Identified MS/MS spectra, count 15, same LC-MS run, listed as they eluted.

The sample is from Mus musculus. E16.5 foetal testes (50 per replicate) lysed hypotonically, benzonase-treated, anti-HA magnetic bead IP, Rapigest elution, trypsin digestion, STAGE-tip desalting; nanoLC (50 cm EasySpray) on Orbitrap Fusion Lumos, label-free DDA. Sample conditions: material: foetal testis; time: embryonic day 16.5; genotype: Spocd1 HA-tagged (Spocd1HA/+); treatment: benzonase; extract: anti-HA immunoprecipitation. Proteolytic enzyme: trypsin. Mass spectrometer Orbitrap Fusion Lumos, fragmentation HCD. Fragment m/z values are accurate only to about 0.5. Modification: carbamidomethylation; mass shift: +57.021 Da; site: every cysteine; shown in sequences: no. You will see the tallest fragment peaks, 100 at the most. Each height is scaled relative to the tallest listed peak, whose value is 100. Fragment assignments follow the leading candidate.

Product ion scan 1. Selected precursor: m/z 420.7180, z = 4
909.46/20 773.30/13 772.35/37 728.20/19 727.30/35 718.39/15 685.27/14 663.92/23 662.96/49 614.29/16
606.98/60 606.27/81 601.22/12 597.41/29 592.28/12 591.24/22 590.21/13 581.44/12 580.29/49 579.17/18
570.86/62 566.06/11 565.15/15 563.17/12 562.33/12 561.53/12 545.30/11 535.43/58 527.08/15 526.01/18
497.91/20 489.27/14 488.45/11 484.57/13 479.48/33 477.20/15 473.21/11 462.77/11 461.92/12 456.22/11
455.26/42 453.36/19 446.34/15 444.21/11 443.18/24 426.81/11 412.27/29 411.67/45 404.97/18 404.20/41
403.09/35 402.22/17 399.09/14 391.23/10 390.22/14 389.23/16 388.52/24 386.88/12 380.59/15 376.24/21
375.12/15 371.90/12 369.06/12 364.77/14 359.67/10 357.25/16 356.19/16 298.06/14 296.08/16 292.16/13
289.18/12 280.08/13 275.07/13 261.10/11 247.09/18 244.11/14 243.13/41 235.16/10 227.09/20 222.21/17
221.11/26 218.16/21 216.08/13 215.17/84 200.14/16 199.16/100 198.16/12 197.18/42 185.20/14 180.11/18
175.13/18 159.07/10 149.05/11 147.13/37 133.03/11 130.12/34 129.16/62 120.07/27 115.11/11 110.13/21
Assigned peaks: 110.13 (imm H), 129.16 (y_1-H2O), 147.13 (y_1), 199.16 (a_2), 218.16 (y_2), 227.09 (b_2), 289.18 (y_3), 356.19 (b_3), 376.24 (y_4), 386.88 (y_8(2+)), 477.20 (y_5), 535.43 (y_10(2+)), 570.86 (y_11(2+)), 606.27 (y_12(2+)), 614.29 (y_6), 662.96 (y_13(2+)), 685.27 (y_7), 727.30 (y_14(2+)), 772.35 (y_8), 773.30 (y_8+i), 909.46 (y_9)
Match: IIEIAACHSAHTSAAK (99%)
Share of listed intensity explained: 32% | Backbone bonds with an ion: 14 of 15 | Source protein: RCC1 and BTB domain-containing protein 2 (Rcbtb2, Q99LJ7)

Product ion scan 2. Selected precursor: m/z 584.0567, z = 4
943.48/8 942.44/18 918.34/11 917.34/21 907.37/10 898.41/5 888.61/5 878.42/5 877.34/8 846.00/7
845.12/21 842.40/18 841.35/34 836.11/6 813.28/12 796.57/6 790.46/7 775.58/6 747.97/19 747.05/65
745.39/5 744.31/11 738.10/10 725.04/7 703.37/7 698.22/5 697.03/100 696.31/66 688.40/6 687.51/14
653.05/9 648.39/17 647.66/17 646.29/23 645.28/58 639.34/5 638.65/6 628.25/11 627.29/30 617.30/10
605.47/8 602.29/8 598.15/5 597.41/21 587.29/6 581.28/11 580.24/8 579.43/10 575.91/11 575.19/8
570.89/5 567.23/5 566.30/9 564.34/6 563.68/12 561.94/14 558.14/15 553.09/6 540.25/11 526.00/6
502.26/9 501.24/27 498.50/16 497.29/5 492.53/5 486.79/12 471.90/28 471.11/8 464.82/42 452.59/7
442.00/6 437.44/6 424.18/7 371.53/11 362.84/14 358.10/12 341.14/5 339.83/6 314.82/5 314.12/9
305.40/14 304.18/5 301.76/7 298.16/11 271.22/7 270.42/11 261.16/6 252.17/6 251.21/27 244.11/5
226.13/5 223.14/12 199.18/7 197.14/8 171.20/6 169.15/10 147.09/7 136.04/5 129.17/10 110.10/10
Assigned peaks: 147.09 (y_1), 226.13 (b_2-H2O), 244.11 (b_2), 251.21 (y_4(2+)), 341.14 (b_3-NH3), 358.10 (b_3), 464.82 (y_14(3+)), 471.11 (b_4), 471.90 (b_9(2+)), 498.50 (y_15(3+)), 501.24 (y_4), 502.26 (y_4+i), 540.25 (b_5-H2O), 561.94 (y_11(2+) or b_11-H2O(2+)), 570.89 (b_11(2+)), 597.41 (y_12(2+) or b_12-H2O(2+)), 602.29 (y_5), 617.30 (a_6), 627.29 (b_6-H2O), 645.28 (b_6), 646.29 (b_6+i), 696.31 (y_14(2+)), 703.37 (y_6), 747.05 (y_15(2+)), 790.46 (y_7), 841.35 (b_8), 842.40 (b_8+i), 845.12 (y_17(2+)), 877.34 (y_8), 878.42 (y_8+i), 942.44 (b_9), 943.48 (b_9+i)
Match: RSNISSPVTPTAASSSSTTPTRK (99%)
Share of listed intensity explained: 48% | Backbone bonds with an ion: 13 of 22

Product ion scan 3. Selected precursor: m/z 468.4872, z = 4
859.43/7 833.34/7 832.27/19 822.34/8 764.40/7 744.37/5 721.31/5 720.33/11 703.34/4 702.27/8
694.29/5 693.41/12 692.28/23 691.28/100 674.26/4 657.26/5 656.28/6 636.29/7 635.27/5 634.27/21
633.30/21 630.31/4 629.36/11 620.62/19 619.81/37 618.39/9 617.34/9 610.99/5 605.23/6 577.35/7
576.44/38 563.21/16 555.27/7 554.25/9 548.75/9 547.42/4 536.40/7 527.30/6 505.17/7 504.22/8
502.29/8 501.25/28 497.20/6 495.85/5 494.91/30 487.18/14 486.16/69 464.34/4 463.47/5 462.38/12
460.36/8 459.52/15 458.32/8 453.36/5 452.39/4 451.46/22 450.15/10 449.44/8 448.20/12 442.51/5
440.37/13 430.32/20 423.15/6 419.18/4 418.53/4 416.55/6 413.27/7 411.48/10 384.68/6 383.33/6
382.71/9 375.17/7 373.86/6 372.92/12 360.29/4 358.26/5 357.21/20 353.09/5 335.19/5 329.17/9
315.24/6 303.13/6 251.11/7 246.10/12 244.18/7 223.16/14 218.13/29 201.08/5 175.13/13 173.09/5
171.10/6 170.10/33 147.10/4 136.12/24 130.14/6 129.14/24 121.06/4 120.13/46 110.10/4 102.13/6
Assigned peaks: 120.13 (imm F), 129.14 (a_1), 136.12 (imm Y), 175.13 (y_1), 244.18 (b_2), 303.13 (y_2), 329.17 (a_3), 357.21 (b_3), 358.26 (b_3+i), 372.92 (y_6(2+)), 430.32 (y_7(2+)), 486.16 (b_4), 487.18 (b_4+i), 494.91 (y_8(2+)), 501.25 (y_4), 502.29 (y_4+i), 576.44 (y_9(2+)), 619.81 (y_10(2+)), 629.36 (y_5), 630.31 (y_5+i), 633.30 (b_5), 720.33 (b_6), 721.31 (b_6+i), 744.37 (y_6), 859.43 (y_7)
Match: RSLEFSYEDDKPTKR (99%)
Share of listed intensity explained: 39% | Backbone bonds with an ion: 12 of 14 | Source protein: Peroxidasin homolog (Pxdn, Q3UQ28)

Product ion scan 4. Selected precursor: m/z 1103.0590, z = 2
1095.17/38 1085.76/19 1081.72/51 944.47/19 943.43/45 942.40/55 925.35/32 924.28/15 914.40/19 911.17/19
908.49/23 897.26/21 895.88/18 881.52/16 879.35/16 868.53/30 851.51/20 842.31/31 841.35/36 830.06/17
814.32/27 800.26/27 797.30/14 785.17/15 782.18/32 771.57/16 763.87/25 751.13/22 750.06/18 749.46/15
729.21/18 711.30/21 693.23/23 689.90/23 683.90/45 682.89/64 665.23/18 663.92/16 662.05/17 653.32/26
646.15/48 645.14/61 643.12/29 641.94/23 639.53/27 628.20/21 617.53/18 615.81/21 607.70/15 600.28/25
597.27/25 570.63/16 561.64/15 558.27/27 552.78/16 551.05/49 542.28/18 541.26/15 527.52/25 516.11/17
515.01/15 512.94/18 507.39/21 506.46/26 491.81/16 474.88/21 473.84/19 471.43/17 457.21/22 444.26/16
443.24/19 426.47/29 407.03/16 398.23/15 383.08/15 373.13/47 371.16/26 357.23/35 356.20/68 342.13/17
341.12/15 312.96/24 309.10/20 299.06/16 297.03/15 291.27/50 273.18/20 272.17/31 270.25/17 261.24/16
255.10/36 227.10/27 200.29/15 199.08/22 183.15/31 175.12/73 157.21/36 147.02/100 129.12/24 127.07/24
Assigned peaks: 129.12 (a_1), 175.12 (y_1), 227.10 (b_2-NH3), 341.12 (b_3-NH3), 373.13 (y_3), 443.24 (a_4), 541.26 (b_5-NH3), 558.27 (b_5), 628.20 (b_6-NH3), 645.14 (b_6), 682.89 (y_14(2+)), 841.35 (b_8), 914.40 (a_9), 925.35 (b_9-NH3), 942.40 (b_9)
Match: RSNISSPVTPTAASSSSTTPTR (99%)
Share of listed intensity explained: 20% | Backbone bonds with an ion: 6 of 21

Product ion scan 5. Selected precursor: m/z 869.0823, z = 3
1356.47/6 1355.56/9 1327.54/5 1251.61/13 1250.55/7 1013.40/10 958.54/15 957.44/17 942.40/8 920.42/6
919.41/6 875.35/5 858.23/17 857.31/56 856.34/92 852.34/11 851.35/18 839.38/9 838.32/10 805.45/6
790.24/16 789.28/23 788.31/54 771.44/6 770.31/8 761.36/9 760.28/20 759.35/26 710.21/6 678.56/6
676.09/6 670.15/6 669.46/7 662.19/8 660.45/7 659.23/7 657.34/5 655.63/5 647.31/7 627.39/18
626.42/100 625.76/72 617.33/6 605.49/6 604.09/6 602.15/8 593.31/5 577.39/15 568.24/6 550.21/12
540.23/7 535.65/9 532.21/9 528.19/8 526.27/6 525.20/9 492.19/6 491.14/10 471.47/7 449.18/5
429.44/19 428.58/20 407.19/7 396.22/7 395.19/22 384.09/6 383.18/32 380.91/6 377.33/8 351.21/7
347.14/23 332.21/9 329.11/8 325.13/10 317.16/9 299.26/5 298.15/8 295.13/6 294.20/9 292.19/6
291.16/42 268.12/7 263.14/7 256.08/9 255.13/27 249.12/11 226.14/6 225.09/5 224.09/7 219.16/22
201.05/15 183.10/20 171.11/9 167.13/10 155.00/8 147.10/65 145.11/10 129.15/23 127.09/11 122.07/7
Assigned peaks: 147.10 (y_1), 201.05 (b_3(2+)), 224.09 (y_4(2+)), 268.12 (b_2-H2O), 332.21 (y_3), 383.18 (b_3-NH3), 384.09 (b_3-NH3+i), 535.65 (b_11(2+)), 577.39 (y_11(2+)), 602.15 (b_5), 625.76 (y_12(2+)), 659.23 (b_6), 662.19 (y_6), 759.35 (y_7), 770.31 (b_7-H2O), 788.31 (b_7), 789.28 (b_7+i), 838.32 (y_8-H2O), 856.34 (y_8), 857.31 (y_8+i), 875.35 (b_18(2+)), 942.40 (b_9), 957.44 (y_9), 1013.40 (b_10), 1250.55 (y_12), 1355.56 (b_14), 1356.47 (b_14+i)
Match: ERNMAGEPGAGPSTPPVTPPSQDGQK (99%)
Share of listed intensity explained: 41% | Backbone bonds with an ion: 16 of 25 | Source protein: piRNA-mediated silencing protein C19orf84 homolog (Gm52993, H3BKT1)

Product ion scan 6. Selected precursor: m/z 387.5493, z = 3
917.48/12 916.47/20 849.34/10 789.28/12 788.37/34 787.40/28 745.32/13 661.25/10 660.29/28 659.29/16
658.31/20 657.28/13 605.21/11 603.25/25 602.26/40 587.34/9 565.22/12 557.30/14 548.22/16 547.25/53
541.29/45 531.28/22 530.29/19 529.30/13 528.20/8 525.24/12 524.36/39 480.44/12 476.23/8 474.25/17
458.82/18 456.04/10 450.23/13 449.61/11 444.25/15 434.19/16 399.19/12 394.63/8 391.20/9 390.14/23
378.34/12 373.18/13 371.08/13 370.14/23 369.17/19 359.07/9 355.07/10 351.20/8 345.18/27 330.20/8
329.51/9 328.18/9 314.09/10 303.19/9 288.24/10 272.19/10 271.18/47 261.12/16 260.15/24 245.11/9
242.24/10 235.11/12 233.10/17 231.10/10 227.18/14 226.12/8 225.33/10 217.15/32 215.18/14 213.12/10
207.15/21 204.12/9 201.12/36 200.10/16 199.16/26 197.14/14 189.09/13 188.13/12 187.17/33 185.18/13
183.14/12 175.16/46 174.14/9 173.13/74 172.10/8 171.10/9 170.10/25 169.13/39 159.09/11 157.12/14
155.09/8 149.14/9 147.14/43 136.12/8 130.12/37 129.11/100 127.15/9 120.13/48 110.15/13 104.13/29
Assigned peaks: 104.13 (imm M), 129.11 (y_1-H2O), 147.14 (y_1), 187.17 (y_3(2+)), 217.15 (a_2), 245.11 (b_2), 260.15 (y_2), 330.20 (y_6(2+)), 373.18 (y_3), 394.63 (b_7(2+) or y_7(2+)), 458.82 (y_8(2+)), 474.25 (y_4), 524.36 (y_9(2+)), 531.28 (y_5), 787.40 (y_7), 788.37 (b_7), 789.28 (b_7+i), 916.47 (y_8), 917.48 (y_8+i)
Match: LMEQQGTLLK (85%); else IEEMERLLK (15%)
Share of listed intensity explained: 26% | Backbone bonds with an ion: 9 of 9

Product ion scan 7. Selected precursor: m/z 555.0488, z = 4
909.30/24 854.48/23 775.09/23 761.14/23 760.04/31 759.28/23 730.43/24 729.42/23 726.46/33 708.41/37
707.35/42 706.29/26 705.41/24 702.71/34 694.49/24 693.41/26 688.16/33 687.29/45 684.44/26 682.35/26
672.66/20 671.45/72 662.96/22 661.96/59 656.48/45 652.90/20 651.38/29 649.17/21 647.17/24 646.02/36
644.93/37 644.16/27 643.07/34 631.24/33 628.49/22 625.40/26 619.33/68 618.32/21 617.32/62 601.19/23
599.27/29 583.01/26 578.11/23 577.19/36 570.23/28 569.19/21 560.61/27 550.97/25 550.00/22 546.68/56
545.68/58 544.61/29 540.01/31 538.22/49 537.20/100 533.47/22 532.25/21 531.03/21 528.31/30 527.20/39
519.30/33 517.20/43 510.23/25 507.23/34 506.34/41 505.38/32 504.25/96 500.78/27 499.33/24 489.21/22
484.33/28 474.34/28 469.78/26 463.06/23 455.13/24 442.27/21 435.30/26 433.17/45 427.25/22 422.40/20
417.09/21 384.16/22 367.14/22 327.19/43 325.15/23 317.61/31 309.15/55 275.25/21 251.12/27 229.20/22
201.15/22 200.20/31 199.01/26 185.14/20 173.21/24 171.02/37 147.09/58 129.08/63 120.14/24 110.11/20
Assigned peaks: 129.08 (y_1-H2O), 147.09 (y_1), 199.01 (b_2-H2O), 275.25 (y_2), 433.17 (y_4), 455.13 (b_4-H2O), 504.25 (y_5), 505.38 (y_5+i), 569.19 (b_5-H2O), 617.32 (y_6), 618.32 (y_6+i), 682.35 (b_6-H2O), 702.71 (y_13(2+)), 730.43 (y_7), 759.28 (y_14(2+))
Match: ESQQNLNIDKDTTLLASAKK (99%)
Share of listed intensity explained: 18% | Backbone bonds with an ion: 8 of 19 | Source protein: Hyaluronan mediated motility receptor (Hmmr, Q00547)

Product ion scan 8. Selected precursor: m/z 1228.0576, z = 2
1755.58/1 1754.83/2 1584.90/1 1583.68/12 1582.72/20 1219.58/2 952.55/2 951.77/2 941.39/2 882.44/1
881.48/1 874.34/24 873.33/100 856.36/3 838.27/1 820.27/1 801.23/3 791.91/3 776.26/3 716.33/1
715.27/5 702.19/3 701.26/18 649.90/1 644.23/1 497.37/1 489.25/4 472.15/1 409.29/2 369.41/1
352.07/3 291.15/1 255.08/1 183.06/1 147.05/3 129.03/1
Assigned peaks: 352.07 (y_3-NH3), 472.15 (b_4-NH3), 489.25 (b_4), 644.23 (y_6), 701.26 (b_6), 702.19 (b_6+i), 715.27 (y_7), 716.33 (y_7+i), 791.91 (y_15(2+)), 856.36 (b_8-NH3), 873.33 (b_8), 874.34 (b_8+i), 941.39 (y_9), 1582.72 (y_15), 1583.68 (y_15+i)
Match: FGQRPDGDPPECASPEAFAGPPR (90%)
Share of listed intensity explained: 85% | Backbone bonds with an ion: 6 of 22 | Source protein: SPOC domain-containing protein 1 (Spocd1, B1ASB6)

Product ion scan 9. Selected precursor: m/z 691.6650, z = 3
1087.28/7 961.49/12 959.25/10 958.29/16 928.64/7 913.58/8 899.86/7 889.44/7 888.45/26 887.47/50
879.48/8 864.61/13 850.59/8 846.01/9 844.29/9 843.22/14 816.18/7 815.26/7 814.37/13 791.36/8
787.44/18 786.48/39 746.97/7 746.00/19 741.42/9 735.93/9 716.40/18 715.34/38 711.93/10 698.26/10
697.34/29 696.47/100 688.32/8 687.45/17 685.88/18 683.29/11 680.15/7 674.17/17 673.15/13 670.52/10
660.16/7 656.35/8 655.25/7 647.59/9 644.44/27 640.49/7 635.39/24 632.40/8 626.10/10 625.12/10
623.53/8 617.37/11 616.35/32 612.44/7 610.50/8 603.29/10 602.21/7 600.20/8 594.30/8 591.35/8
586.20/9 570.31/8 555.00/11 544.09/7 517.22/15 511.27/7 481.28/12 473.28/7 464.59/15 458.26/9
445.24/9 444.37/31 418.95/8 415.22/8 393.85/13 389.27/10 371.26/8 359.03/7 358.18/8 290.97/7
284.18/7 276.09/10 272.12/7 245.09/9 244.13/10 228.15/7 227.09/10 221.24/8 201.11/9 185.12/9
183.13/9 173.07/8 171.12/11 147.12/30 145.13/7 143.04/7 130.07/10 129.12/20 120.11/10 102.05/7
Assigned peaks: 102.05 (a_1), 147.12 (y_1), 276.09 (y_2), 358.18 (y_6(2+)), 389.27 (y_3), 393.85 (y_7(2+)), 444.37 (y_8(2+)), 517.22 (y_4), 544.09 (b_9(2+)), 616.35 (y_5), 617.37 (y_5+i), 625.12 (b_5), 644.44 (b_11(2+)), 685.88 (precursor-H2O(3+)), 715.34 (y_6), 716.40 (y_6+i), 786.48 (y_7), 787.44 (y_7+i), 843.22 (b_7), 844.29 (b_7+i), 887.47 (y_8), 888.45 (y_8+i), 958.29 (b_8), 959.25 (b_8+i), 1087.28 (b_9)
Match: (ac)-SDQDHSMDEVTAVVKIEK (99%)
Share of listed intensity explained: 37% | Backbone bonds with an ion: 12 of 17 | Source protein: Transcription factor Sp1 (Sp1, O89090)

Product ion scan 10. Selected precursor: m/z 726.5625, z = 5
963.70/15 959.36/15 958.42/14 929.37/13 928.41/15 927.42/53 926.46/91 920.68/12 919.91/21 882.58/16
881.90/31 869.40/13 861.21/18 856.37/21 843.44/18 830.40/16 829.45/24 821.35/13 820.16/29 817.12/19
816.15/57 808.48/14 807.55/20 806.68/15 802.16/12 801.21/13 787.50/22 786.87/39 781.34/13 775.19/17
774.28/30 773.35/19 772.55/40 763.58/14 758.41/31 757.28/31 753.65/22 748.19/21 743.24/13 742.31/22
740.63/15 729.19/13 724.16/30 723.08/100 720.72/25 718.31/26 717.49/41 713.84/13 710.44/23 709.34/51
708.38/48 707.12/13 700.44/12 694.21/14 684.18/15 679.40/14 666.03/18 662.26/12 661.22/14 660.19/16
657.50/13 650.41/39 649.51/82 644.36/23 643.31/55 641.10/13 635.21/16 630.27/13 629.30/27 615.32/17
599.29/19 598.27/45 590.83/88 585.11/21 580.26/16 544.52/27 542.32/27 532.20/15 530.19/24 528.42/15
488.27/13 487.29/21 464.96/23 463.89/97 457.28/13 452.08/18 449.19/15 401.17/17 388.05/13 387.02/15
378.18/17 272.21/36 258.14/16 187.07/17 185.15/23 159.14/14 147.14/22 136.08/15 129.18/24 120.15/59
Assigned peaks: 120.15 (imm F), 272.21 (y_2), 401.17 (y_3), 463.89 (y_8(2+)), 487.29 (b_5), 530.19 (y_4), 615.32 (b_6), 643.31 (y_5), 644.36 (y_5+i), 649.51 (b_14(2+)), 742.31 (y_6), 743.24 (y_6+i), 772.55 (b_16(2+)), 816.15 (b_17(2+)), 829.45 (y_7), 830.40 (y_7+i), 926.46 (y_8), 927.42 (y_8+i)
Match: KSATVKPGTVGAAEFVSPCETGDNIGEPSVLEEPR (99%)
Share of listed intensity explained: 30% | Backbone bonds with an ion: 12 of 34

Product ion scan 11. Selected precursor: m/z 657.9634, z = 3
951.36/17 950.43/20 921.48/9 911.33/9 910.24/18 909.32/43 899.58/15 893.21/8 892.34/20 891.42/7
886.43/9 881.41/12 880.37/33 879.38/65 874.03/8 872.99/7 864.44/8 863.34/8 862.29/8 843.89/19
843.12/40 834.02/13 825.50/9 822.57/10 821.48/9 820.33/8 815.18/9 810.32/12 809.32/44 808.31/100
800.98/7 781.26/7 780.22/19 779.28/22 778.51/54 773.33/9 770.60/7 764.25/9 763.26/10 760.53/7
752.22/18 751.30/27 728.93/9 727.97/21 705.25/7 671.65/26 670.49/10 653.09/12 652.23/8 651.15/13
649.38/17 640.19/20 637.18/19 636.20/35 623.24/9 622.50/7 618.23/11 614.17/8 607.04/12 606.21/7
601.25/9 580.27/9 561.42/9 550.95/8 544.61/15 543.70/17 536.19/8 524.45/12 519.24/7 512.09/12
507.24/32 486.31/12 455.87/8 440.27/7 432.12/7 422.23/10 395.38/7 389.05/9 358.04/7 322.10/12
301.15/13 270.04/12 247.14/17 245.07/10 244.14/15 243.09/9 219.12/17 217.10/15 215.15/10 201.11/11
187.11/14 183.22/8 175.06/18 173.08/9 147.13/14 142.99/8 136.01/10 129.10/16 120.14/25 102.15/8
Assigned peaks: 120.14 (imm F), 136.01 (imm Y), 175.06 (y_1), 217.10 (a_2), 322.10 (y_2), 440.27 (y_8(2+)), 507.24 (y_4), 618.23 (y_5-H2O), 623.24 (a_5), 636.20 (y_5), 651.15 (b_5), 751.30 (y_6), 763.26 (b_6-NH3), 808.31 (y_7), 809.32 (y_7+i), 864.44 (y_15(2+)), 879.38 (y_8), 880.37 (y_8+i), 891.42 (b_7-H2O), 892.34 (b_7-NH3), 893.21 (b_7-NH3+i), 899.58 (b_16(2+)), 909.32 (b_7), 910.24 (b_7+i), 950.43 (y_9)
Match: MLENYEEIAAGDEGQFR (99%)
Share of listed intensity explained: 40% | Backbone bonds with an ion: 11 of 16 | Source protein: Cullin-7 (Cul7, Q8VE73)

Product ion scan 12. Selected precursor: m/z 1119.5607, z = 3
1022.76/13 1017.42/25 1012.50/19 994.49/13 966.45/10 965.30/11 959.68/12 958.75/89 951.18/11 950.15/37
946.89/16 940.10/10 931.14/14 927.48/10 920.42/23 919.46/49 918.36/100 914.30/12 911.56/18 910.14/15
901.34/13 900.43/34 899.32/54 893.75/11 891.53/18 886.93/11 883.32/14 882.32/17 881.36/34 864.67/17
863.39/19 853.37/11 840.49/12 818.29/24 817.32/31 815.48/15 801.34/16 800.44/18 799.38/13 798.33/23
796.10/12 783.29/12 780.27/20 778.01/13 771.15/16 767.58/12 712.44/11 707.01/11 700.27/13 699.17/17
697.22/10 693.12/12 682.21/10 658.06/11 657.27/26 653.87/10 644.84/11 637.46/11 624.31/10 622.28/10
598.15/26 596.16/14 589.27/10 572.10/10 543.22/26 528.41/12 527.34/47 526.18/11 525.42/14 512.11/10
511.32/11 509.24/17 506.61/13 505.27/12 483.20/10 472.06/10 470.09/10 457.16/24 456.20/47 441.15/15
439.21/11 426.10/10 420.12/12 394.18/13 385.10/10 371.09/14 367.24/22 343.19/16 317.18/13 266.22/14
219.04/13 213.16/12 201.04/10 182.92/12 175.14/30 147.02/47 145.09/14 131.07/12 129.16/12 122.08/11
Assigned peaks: 175.14 (y_1), 439.21 (y_4-NH3), 456.20 (y_4), 472.06 (b_5), 543.22 (y_5), 657.27 (y_6), 682.21 (b_7-NH3), 699.17 (b_7), 783.29 (b_8-NH3), 817.32 (y_7), 881.36 (b_9-H2O), 899.32 (b_9), 900.43 (b_9+i), 910.14 (y_18(2+)), 918.36 (y_8), 919.46 (y_8+i), 940.10 (b_19(2+)), 958.75 (y_19(2+)), 1012.50 (b_10), 1017.42 (y_9)
Match: TPSGEVQTVLVQDSPPATAATTSTVTCNSPALR (99%)
Share of listed intensity explained: 36% | Backbone bonds with an ion: 14 of 32 | Source protein: Transcription factor Sp2 (Sp2, Q9D2H6)

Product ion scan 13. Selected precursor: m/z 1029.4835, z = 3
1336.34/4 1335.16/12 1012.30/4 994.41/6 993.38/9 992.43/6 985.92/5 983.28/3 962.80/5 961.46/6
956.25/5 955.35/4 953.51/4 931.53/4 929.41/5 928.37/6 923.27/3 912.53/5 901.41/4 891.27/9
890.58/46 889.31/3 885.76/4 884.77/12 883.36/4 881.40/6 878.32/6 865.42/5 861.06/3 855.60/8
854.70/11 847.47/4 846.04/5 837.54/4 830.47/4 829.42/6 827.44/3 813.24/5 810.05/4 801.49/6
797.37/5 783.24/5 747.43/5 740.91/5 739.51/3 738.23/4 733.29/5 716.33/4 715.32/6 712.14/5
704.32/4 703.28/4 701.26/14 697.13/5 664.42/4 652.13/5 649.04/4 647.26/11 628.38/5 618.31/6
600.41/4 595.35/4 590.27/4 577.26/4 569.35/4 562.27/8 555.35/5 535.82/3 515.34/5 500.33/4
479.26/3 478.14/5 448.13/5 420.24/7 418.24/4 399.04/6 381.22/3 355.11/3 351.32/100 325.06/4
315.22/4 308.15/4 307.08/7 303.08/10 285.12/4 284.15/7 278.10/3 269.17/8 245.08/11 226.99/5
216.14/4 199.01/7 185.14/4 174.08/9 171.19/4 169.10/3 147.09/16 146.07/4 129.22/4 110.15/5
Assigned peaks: 110.15 (imm H), 146.07 (a_1), 147.09 (y_1), 174.08 (b_1), 303.08 (b_2), 307.08 (y_2), 351.32 (b_6(2+)), 418.24 (b_3), 420.24 (y_3), 590.27 (y_5), 647.26 (y_6), 701.26 (b_6), 884.77 (y_25-H2O(3+) or y_25-NH3(3+)), 890.58 (y_25(3+)), 961.46 (y_9), 1335.16 (y_25(2+))
Match: (ac)-MEDPGEDTSIHRLEGTSLDSQVGGLICK (99%)
Share of listed intensity explained: 40% | Backbone bonds with an ion: 10 of 27

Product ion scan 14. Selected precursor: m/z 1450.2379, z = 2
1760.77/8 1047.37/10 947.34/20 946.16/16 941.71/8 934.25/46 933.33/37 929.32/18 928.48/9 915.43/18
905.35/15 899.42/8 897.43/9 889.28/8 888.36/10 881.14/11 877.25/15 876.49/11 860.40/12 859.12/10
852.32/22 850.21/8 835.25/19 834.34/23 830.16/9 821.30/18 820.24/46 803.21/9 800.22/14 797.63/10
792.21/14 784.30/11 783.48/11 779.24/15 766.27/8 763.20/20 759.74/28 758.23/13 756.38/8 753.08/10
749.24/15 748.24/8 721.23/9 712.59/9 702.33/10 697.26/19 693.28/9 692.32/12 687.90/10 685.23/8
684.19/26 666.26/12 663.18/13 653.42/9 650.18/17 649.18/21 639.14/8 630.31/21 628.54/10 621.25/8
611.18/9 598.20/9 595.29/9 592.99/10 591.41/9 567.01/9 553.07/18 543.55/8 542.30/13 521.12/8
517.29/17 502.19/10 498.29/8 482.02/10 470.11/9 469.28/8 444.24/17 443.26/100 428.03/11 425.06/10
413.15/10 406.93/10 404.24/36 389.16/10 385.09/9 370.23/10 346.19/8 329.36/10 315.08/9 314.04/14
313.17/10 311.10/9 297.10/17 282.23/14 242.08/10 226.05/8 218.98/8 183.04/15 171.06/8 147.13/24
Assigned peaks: 147.13 (y_1), 183.04 (b_2-H2O), 282.23 (b_3-H2O), 346.19 (y_3), 428.03 (b_4), 443.26 (y_4), 444.24 (y_4+i), 542.30 (y_5), 595.29 (b_6-H2O), 666.26 (b_7-H2O), 684.19 (b_7), 685.23 (b_7+i), 779.24 (b_8-H2O), 797.63 (b_8), 800.22 (y_7), 881.14 (y_16(2+)), 929.32 (y_8), 1760.77 (y_16 or b_18)
Match: LSVQGQAISVVGSQSTMSPLEEEVPQAK (90%)
Share of listed intensity explained: 23% | Backbone bonds with an ion: 10 of 27 | Source protein: Symplekin (Sympk, Q80X82)

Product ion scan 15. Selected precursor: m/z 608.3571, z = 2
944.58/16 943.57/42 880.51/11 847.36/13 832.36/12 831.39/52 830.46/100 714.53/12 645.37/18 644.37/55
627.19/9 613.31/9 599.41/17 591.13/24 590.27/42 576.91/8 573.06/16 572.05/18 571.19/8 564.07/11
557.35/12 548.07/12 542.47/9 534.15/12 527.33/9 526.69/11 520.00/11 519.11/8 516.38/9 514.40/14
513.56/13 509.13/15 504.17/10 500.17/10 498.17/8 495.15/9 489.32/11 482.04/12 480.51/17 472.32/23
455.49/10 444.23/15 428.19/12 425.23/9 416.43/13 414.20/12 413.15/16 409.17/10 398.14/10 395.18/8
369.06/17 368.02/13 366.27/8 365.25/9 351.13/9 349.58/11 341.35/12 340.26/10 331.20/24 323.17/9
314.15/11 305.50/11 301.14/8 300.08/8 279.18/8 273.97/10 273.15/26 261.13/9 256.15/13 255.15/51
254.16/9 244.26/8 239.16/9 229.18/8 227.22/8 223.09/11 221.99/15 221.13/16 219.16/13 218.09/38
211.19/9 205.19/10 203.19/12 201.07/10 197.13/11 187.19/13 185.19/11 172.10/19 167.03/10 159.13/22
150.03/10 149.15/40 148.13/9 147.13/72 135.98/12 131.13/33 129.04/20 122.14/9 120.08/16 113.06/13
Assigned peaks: 129.04 (y_1-H2O), 147.13 (y_1), 159.13 (imm W), 172.10 (b_2), 201.07 (y_2-NH3), 218.09 (y_2), 255.15 (b_3-H2O), 273.15 (b_3), 331.20 (y_3), 369.06 (b_4-NH3), 444.23 (y_4), 557.35 (y_5), 599.41 (precursor-H2O(2+)), 644.37 (y_6), 645.37 (y_6+i), 830.46 (y_7), 831.39 (y_7+i), 943.57 (y_8), 944.58 (y_8+i)
Match: NGTLWSLIIAK (99%)
Share of listed intensity explained: 39% | Backbone bonds with an ion: 9 of 10 | Source protein: E3 ubiquitin-protein ligase listerin (Ltn1, Q6A009)